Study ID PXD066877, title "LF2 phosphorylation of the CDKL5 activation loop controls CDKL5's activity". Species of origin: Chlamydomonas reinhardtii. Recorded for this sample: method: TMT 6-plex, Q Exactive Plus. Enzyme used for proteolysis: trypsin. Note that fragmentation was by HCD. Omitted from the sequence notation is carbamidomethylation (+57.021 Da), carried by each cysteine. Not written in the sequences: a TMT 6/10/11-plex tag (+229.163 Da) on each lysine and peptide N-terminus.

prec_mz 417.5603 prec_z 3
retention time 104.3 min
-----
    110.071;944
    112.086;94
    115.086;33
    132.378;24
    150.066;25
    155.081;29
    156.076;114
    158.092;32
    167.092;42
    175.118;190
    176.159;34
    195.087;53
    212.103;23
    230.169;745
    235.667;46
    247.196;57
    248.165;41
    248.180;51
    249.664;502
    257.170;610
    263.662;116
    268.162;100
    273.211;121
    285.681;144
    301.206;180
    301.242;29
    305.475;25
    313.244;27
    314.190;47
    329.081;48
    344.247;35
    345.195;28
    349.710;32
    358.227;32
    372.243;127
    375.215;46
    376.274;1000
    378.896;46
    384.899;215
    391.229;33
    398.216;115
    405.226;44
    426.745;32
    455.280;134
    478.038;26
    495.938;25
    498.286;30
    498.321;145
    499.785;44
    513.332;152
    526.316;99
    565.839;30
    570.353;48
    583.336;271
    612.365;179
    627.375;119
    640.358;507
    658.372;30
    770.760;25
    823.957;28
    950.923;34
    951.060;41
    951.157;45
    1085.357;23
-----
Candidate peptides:
  AAT[Phospho]AGGHK (99%)
Modifications: phosphorylation on T3
Theoretical neutral mass: 1249.6586 Da
Backbone bonds with an ion: 7 of 7
Protein: Cyclic nucleotide-binding domain-containing protein (CHLRE_07g354650v5, A0A2K3DLJ1)
Location: 2164-2171
Taxon: Chlamydomonas reinhardtii
Residues whose order the peaks leave open: none
Assignments: 376.274 [y1] | 513.332 [y2] | 257.170 [y2^2] | 570.353 [y3] | 285.681 [y3^2] | 627.375 [y4] | 314.190 [y4^2] | 349.710 [y5^2] | 301.206 [b1] | 372.243 [b2] | 391.229 [y6-H3PO4^2] | 426.745 [y7-H3PO4^2] | 455.280 [b3-H3PO4] | 526.316 [b4-H3PO4] | 583.336 [b5-H3PO4] | 640.358 [b6-H3PO4] | 273.211 [a1] | 344.247 [a2] | 384.899 [p-H3PO4^3] | 167.092 [internal GH-CO] | 195.087 [internal GH] | 110.071 [immonium H] | 230.169 [tag ion]